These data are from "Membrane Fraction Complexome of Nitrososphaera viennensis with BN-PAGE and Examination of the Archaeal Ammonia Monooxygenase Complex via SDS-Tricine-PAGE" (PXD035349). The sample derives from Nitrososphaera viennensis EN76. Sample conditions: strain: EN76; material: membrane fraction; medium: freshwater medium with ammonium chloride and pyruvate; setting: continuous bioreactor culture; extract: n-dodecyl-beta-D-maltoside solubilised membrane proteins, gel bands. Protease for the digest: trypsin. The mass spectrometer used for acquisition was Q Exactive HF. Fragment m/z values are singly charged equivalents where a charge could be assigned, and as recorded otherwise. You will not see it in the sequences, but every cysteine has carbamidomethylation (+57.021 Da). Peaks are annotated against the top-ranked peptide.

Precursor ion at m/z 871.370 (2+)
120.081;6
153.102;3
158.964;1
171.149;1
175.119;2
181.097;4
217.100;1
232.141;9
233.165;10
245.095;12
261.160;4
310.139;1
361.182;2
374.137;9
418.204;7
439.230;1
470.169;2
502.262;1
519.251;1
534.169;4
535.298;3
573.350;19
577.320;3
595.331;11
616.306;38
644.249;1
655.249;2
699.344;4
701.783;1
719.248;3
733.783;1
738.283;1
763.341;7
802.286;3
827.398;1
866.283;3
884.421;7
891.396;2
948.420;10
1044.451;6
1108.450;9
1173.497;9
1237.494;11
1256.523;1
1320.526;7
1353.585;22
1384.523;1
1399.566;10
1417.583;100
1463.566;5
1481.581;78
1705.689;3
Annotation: 120.081 immonium F, 175.119 y1, 217.100 int. PM[Oxidation]-CO, 232.141 y2, 233.165 a2, 245.095 int. PM[Oxidation], 261.160 b2, 361.182 y3, 374.137 int. PM[Oxidation]E, 418.204 y4, 519.251 y5, 534.169 int. PM[Oxidation]EC, 616.306 y6, 699.344 y7-CH4SO, 719.248 int. PM[Oxidation]ECGQ, 763.341 y7, 827.398 y8-CH4SO, 884.421 y9-CH4SO, 891.396 y8, 948.420 y9, 1044.451 y10-CH4SO, 1108.450 y10, 1173.497 y11-CH4SO, 1237.494 y11, 1320.526 y12-CH4SO, 1384.523 y12, 1417.583 y13-CH4SO, 1463.566 y13-H2O, 1481.581 y13
Top hit: FLPM[Oxidation]ECGQM[Oxidation]PTGEGR
Probability: 99%
Share of listed intensity explained: 79% | From protein: NADH-quinone oxidoreductase subunit A (nuoA, A0A060HFN3) | Residues: 47-61 | Protein's organism: Nitrososphaera viennensis